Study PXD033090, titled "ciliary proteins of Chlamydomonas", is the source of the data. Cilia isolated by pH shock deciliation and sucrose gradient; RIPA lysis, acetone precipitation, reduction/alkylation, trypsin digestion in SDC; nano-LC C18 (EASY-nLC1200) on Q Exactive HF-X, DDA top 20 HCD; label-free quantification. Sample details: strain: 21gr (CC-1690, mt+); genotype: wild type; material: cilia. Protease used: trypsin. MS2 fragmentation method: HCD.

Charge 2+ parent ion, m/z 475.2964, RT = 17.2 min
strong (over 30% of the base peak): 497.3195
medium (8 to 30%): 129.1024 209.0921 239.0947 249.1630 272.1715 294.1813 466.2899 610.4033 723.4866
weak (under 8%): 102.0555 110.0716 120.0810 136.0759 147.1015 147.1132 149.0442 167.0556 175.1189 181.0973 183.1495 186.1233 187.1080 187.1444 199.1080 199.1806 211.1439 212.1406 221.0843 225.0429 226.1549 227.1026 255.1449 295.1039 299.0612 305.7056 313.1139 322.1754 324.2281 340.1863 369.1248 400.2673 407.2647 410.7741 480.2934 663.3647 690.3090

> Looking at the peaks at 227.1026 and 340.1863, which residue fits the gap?
Gap of 113.0837 observed, consistent with residue mass 113.0841 for leucine or isoleucine (L/I).

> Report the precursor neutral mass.
From (m/z − 1.00728) × 2 we get 948.578 Da.

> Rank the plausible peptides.
1. EPILPKPR [confident, 99%]

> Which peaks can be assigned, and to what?
175.1189: y(1) +R, 272.1715: y(2) +P, 400.2673: y(3) +K, 497.3195: y(4) +P, 249.1630: y(4) 2+, 610.4033: y(5) +L, 305.7056: y(5) 2+, 723.4866: y(6) +I, 410.7741: y(7) 2+ +P, 227.1026: b(2) +EP, 340.1863: b(3) +I, 255.1449: y(2)-NH3, 480.2934: y(4)-NH3, 209.0921: b(2)-H2O, 322.1754: b(3)-H2O, 102.0555: a(1), 199.1080: a(2), 466.2899: parent-H2O 2+, 183.1495: internal PI-CO, 211.1439: internal PI, 226.1549: internal PK, 324.2281: internal PIL

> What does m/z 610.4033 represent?
It is y(5) at m/z 610.4033: the last 5 residues (LPKPR), charge 1+.